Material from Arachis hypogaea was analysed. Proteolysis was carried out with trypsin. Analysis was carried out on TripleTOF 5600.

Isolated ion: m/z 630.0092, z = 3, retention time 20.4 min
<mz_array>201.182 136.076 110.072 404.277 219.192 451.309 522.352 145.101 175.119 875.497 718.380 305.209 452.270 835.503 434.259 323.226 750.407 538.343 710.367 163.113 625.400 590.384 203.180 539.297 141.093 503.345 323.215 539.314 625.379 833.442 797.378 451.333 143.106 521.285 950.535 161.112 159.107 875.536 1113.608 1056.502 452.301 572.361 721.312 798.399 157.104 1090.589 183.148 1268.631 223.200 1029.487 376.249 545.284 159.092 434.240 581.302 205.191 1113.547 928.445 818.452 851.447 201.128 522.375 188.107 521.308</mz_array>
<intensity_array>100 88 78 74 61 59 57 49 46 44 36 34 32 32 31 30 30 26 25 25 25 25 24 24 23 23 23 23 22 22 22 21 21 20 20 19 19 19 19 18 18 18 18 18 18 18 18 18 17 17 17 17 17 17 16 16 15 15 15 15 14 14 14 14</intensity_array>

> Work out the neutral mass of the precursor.
That works out to 1887.006 Da: (m/z − 1.00728) × 3.

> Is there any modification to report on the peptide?
Yes (an iTRAQ 8-plex tag on the N-terminus and an iTRAQ 8-plex tag on K12).

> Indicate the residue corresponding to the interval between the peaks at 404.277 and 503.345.
Gap: 99.068 | Match: valine (V) | Residue mass: 99.068

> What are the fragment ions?
y1+ +K(+304.21) 451.309 | y2+ +A 522.352 | b1+ +(+304.21)-V 404.277 | b2+ +V 503.345 | b3+ +S 590.384 | b6+ +IDG 875.497 | y5-NH3+ 833.442 | b3-H2O+ 572.361 | imm Y 136.076 | tag ion 305.209

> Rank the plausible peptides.
(+304.21)-VVSIDGYNDVAK(+304.21)
Assignment confidence: 0.99
Not ruled out: none close
Further peaks fit a co-eluting peptide: (+304.21)-EFESMQPLSSK(+304.21) (3+, m/z 630.99): y2+ 538.343 | y3+ 625.379 | b3+ 710.367 | y5+ 835.503 | b6+ 1056.502